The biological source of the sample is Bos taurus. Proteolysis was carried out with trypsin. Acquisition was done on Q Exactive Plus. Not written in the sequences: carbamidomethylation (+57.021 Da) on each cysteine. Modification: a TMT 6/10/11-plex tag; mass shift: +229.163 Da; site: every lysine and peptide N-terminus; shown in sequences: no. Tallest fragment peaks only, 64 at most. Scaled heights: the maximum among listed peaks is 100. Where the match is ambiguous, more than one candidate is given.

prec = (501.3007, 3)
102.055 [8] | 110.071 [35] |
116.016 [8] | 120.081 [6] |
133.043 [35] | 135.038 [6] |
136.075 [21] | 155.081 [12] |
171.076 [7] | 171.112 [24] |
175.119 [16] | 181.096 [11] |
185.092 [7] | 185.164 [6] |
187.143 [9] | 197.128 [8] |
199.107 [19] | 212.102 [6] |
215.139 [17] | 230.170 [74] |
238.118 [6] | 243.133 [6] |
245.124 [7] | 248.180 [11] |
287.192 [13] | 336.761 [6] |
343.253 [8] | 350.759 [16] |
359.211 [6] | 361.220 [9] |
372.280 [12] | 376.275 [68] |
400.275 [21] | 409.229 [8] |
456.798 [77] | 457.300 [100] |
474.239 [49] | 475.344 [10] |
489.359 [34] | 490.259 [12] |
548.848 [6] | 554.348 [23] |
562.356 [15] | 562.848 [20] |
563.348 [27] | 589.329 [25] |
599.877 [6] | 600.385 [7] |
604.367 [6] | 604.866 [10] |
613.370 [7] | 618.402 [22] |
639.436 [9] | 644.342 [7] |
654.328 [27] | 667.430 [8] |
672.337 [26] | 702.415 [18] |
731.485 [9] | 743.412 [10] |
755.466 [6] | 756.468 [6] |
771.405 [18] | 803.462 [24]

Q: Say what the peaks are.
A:
y1: 376.28
y2: 489.36
y3: 618.40
y4: 731.49
b1: 359.21
b2: 474.24
b4: 672.34
b5: 771.41
y3-18: 600.39
y6-18^2+: 457.30
b4-18: 654.33
a4: 644.34
a5: 743.41
imm E: 102.06
intact tag: 230.17

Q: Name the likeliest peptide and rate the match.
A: EDPTVLELK (0.99)

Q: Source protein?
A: Paraoxonase (PON1, Q2KIW1), residues 93 to 101.

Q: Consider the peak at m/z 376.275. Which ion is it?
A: The peak at m/z 376.275 comes from y1, that is, the last residue (K), charge 1+.